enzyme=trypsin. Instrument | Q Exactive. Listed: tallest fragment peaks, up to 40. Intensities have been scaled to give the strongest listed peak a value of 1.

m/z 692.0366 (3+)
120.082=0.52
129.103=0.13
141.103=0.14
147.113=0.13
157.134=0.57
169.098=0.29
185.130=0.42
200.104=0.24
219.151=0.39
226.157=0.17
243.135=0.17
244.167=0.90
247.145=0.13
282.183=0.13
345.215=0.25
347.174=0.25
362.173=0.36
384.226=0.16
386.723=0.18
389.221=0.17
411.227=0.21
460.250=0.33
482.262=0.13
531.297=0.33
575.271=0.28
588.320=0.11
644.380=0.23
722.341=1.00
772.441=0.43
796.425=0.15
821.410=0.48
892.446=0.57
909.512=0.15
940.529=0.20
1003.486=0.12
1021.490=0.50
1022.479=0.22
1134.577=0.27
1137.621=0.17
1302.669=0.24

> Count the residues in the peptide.
Residue count: 19.

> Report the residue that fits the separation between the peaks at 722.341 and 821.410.
The difference is 99.069, which corresponds to valine (V), residue mass 99.068.

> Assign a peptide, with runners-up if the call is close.
AIAQFIQPALEAVFDDTPK
Estimated confidence: 0.99

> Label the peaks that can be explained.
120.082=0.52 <F immonium>
129.103=0.13 <y1-H2O>
141.103=0.14 <internal PA-CO>
147.113=0.13 <y1>
157.134=0.57 <a2>
169.098=0.29 <internal PA>
185.130=0.42 <b2>
200.104=0.24 <internal AQ>
219.151=0.39 <internal VF-CO>
226.157=0.17 <y2-H2O>
243.135=0.17 <internal LE>
244.167=0.90 <y2>
247.145=0.13 <internal VF>
282.183=0.13 <internal PAL>
345.215=0.25 <y3>
347.174=0.25 <internal AQF>
362.173=0.36 <internal VFD>
384.226=0.16 <b4>
386.723=0.18 <none>
389.221=0.17 <internal QFI>
411.227=0.21 <internal PALE>
460.250=0.33 <none>
482.262=0.13 <internal PALEA>
531.297=0.33 <b5>
575.271=0.28 <y5>
588.320=0.11 <none>
644.380=0.23 <b6>
722.341=1.00 <y6>
772.441=0.43 <b7>
796.425=0.15 <none>
821.410=0.48 <y7>
892.446=0.57 <y8>
909.512=0.15 <none>
940.529=0.20 <b9>
1003.486=0.12 <y9-H2O>
1021.490=0.50 <y9>
1022.479=0.22 <none>
1134.577=0.27 <y10>
1137.621=0.17 <none>
1302.669=0.24 <y12>

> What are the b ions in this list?
b2, b4, b5, b6, b7 and b9.

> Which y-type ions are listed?
y1, y2, y3, y5, y6, y7, y8, y9, y10 and y12.

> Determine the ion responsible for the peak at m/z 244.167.
The m/z 244.167 peak is y2, meaning the last 2 residues (PK), charge 1+.

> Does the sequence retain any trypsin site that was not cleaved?
Zero.